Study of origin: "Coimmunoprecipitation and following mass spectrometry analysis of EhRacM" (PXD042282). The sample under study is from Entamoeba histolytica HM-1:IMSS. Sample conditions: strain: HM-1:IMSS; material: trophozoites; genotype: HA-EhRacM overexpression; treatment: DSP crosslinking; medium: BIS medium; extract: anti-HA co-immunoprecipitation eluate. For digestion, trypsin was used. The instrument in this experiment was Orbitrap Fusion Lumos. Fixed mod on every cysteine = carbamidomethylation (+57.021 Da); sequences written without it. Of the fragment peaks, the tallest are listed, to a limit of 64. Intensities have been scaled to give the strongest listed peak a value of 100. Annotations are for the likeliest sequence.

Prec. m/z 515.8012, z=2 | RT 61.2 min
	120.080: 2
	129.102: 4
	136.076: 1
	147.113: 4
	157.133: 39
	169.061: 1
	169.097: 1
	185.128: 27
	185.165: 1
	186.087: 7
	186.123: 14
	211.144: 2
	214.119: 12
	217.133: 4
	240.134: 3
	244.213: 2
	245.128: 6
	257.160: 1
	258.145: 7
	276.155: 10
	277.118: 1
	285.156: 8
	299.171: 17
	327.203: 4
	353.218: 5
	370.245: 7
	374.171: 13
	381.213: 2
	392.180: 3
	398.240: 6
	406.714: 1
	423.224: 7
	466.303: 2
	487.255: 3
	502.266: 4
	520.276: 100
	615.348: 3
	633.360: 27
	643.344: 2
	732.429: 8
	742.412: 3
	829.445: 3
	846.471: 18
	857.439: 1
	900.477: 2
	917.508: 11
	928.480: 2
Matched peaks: 147.113: y(1), 276.155: y(2), 423.224: y(3), 520.276: y(4), 633.360: y(5), 732.429: y(6), 846.471: y(7), 917.508: y(8), 185.128: b(2), 299.171: b(3), 398.240: b(4), 129.102: y(1)-H2O, 258.145: y(2)-H2O, 502.266: y(4)-H2O, 615.348: y(5)-H2O, 829.445: y(7)-NH3, 900.477: y(8)-NH3, 381.213: b(4)-NH3, 157.133: a(2), 370.245: a(4), 186.087: internal AN, 186.123: internal NV-CO, 211.144: internal IP, 214.119: internal NV, 217.133: internal PF-CO, 245.128: internal PF, 277.118: internal FE, 285.156: internal ANV, 327.203: internal NVI, 374.171: internal PFE, 487.255: internal IPFE, 120.080: imm(F)
Best hit: LANVIPFEK
Confidence: very high, 99%
Mods: none
Calculated mass: 1029.5859 Da
Precursor mass error: +1.9 ppm
Cleavages seen: 8 of 8
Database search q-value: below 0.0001
Order not shown by the fragments: none